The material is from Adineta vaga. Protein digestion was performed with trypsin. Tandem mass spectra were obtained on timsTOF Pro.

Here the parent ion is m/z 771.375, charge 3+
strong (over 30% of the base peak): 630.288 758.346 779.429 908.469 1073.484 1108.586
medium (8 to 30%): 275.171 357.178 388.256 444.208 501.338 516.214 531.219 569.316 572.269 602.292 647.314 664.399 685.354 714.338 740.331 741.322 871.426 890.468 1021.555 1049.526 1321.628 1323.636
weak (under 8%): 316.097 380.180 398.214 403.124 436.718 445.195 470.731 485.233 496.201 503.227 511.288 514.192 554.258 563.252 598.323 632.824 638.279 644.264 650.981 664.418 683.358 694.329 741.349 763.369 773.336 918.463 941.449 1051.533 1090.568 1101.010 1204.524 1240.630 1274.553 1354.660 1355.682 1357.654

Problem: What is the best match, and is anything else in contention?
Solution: WSGAEVQISDMSLEDYILGAK, probability 0.99

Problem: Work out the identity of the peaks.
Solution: 275.171 = y3; 357.178 = int EVQ; 388.256 = y4; 444.208 = int QISD; 445.195 = int SLED; 501.338 = y5; 503.227 = a5; 511.288 = y9^2; 531.219 = b5; 602.292 = a6; 630.288 = b6; 664.399 = y6; 740.331 = b7-H2O; 741.322 = b7-NH3; 758.346 = b7; 779.429 = y7; 871.426 = b8; 890.468 = y8-H2O; 908.469 = y8; 941.449 = b9-NH3; 1021.555 = y9; 1073.484 = b10; 1090.568 = y10-H2O; 1108.586 = y10; 1204.524 = b11; 1354.660 = y12

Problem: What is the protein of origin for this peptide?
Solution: Small ribosomal subunit protein uS7 domain-containing protein (EDS130_LOCUS17331, A0A813QJB6, Adineta ricciae), residues 24 to 44 (shared; other genes: 2).

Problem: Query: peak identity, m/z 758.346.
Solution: The peak at m/z 758.346 comes from b7, that is, the first 7 residues (WSGAEVQ), charge 1+.

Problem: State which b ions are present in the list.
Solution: b5, b6, b7, b8, b10 and b11.

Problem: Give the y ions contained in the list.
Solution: y3, y4, y5, y6, y7, y8, y9, y10 and y12.